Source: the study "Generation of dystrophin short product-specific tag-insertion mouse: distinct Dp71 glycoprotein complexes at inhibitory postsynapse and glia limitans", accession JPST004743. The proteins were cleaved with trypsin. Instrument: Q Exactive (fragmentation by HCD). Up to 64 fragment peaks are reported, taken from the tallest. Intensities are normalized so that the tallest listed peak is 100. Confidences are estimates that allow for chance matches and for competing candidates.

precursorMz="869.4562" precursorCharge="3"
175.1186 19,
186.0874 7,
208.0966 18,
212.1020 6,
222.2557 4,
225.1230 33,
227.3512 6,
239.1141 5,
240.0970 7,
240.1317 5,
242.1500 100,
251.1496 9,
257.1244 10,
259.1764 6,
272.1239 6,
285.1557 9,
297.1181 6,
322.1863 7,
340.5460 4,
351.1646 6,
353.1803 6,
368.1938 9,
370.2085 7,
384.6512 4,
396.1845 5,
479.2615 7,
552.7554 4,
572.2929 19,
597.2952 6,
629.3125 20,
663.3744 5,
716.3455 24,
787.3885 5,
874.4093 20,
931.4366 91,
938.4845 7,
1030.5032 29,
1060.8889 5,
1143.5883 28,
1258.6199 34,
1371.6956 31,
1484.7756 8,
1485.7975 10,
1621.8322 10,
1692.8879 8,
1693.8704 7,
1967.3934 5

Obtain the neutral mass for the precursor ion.
2605.347 Da, from (m/z − 1.00728) × 3.

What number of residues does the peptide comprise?
Length: 26 residues.

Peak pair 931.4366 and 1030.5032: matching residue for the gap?
Observed difference: 99.0666. Matching residue: valine (V). Residue mass: 99.0684.

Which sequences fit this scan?
LQQGVSTTVAHLLDLVGSASGPGGWR
Confidence: 90%

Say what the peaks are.
175.1186 y1, 572.2929 y5, 629.3125 y6, 716.3455 y7, 787.3885 y8, 874.4093 y9, 931.4366 y10, 1030.5032 y11, 1143.5883 y12, 1258.6199 y13, 1371.6956 y14, 1484.7756 y15, 1621.8322 y16, 1692.8879 y17, 242.1500 b2, 370.2085 b3, 938.4845 y19-NH3^2+, 225.1230 b2-NH3, 353.1803 b3-NH3, 186.0874 int QG, 212.1020 int GPG, 251.1496 int HL, 257.1244 int QQ, 285.1557 int QGV, 322.1863 int AHL, 479.2615 int HLLD

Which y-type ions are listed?
y1, y5, y6, y7, y8, y9, y10, y11, y12, y13, y14, y15, y16 and y17.

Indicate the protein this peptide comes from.
Breast cancer anti-estrogen resistance protein 1 (Bcar1, Q61140), residues 470 to 495.